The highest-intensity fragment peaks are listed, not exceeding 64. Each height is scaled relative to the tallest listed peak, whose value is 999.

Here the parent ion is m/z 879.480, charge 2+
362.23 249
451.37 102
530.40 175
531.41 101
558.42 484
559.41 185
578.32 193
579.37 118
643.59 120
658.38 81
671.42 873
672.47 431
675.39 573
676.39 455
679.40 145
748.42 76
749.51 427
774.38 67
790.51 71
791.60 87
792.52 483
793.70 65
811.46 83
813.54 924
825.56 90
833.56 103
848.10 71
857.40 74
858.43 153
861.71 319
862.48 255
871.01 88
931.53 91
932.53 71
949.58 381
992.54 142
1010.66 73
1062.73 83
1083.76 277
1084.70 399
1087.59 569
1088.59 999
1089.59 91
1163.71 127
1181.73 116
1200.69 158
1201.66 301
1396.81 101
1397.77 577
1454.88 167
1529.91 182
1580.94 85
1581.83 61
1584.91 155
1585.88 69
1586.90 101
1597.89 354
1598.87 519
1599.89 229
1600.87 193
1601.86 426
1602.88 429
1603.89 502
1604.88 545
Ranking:
1) (tmtpro)-GPVLPEADQQMLR (confidence 0.99)
Modifications: a TMTpro tag on the N-terminus
Formula: C70[13C]7H129N19[15N]2O23S
Calculated mass: 1756.9466 Da
Intensity explained: 29%
Backbone bonds with an ion: 6 of 12
Protein's organism: Homo sapiens
Residues the ladder does not order: P2-V3, P5-E6, Q9-R13
Interpreted peaks: 362.23 (b1+); 530.40 (a3+); 558.42 (b3+); 559.41 (b3+ 13C); 643.59 (a4+); 658.38 (y5-NH3+); 671.42 (b4+); 672.47 (b4+ 13C); 675.39 (y5+); 790.51 (y6+); 861.71 (y7+); 1083.76 (b8+); 1087.59 (y9+); 1200.69 (y10+); 1396.81 (y12+)

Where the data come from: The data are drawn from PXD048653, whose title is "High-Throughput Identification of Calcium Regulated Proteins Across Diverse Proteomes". The sample originates from Homo sapiens. Sample details: strain: HEK293T; material: cell lysate, soluble fraction after heating; treatment: thermal gradient 42-62 °C (PISA); fraction: 2. Protease: trypsin. Spectra were recorded on Orbitrap Eclipse using CID fragmentation. The fragment scans are low resolution (about ±0.5 m/z).